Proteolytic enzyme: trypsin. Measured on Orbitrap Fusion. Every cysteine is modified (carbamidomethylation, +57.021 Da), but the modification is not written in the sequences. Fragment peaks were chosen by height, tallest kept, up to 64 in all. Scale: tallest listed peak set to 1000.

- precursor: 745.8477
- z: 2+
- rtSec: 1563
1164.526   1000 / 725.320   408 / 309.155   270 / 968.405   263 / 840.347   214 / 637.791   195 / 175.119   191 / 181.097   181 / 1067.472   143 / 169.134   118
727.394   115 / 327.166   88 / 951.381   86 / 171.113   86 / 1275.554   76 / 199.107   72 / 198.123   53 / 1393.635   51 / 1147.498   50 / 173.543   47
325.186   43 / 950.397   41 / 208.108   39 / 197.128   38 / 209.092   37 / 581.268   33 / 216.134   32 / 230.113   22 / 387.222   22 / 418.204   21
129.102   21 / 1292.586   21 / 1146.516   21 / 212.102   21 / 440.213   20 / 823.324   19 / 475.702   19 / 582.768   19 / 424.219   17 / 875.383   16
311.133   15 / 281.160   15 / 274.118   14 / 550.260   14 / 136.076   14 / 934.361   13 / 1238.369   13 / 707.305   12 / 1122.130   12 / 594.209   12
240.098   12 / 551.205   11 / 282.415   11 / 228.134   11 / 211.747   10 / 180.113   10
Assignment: PTQPVQDSGYQDR
Confidence: firm, 99%
Modifications: none
Elemental formula: C62H95N19O24
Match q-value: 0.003
Order taken from the database: S8-G9, Q11-D12
Explained peaks: {"1164.526": "y10", "725.320": "y6", "309.155": "b3-H2O", "968.405": "y8", "840.347": "y7", "637.791": "y11-H2O++", "175.119": "y1", "181.097": "b2-H2O", "1067.472": "y9", "169.134": "PV-CO internal", "327.166": "b3", "951.381": "y8-NH3", "171.113": "a2", "1275.554": "y11-NH3", "199.107": "b2", "1393.635": "y12", "1147.498": "y10-NH3", "325.186": "QPV internal", "950.397": "y8-H2O", "197.128": "PV internal", "581.268": "y4", "230.113": "TQ internal", "418.204": "y3", "1292.586": "y11", "1146.516": "y10-H2O", "212.102": "TQ-H2O internal", "440.213": "PVQD internal", "823.324": "y7-NH3", "475.702": "y8-H2O++", "582.768": "y10++", "424.219": "b4", "136.076": "imm(Y)", "707.305": "y6-H2O", "228.134": "VQ internal"}